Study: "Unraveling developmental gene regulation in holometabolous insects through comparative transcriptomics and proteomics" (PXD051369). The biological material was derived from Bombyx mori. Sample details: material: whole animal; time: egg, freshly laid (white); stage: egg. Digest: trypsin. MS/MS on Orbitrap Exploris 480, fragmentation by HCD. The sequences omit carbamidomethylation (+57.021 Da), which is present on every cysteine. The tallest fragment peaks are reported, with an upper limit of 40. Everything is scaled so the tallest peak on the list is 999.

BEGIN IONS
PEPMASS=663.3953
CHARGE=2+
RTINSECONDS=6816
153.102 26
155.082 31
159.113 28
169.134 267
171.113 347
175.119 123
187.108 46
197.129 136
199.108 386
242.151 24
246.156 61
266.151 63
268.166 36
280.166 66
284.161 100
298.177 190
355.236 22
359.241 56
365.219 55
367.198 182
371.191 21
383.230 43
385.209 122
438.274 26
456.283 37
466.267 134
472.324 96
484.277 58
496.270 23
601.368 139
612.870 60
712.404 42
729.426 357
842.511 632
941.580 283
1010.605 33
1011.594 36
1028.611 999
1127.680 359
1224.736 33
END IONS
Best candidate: TPVSVLQELLAR
Certainty: secure, 99%
Modified residues: none; Elemental formula: C59H104N16O18; Monoisotopic mass: 1324.7715 Da; Error: +3.5 ppm; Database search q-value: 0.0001; Precursor neutral mass: 1324.776 Da
Fragment ions: y9 (1028.611), y7 (842.511), b2 (199.108), y10 (1127.680), y6 (729.426), a2 (171.113), y8 (941.580), PV-CO internal (169.134), b3 (298.177), b4-H2O (367.198), y5 (601.368), PV internal (197.129), b5-H2O (466.267), y1 (175.119), b4 (385.209), PVS internal (284.161), y4 (472.324), b3-H2O (280.166), PVS-H2O internal (266.151), y2 (246.156), y11++ (612.870), b5 (484.277), y3 (359.241), y6++ (365.219), VS internal (187.108), PVSV internal (383.230), y6-NH3 (712.404), a5 (456.283), y11 (1224.736), y9-H2O (1010.605), VS-CO internal (159.113), LQ internal (242.151), LQE internal (371.191)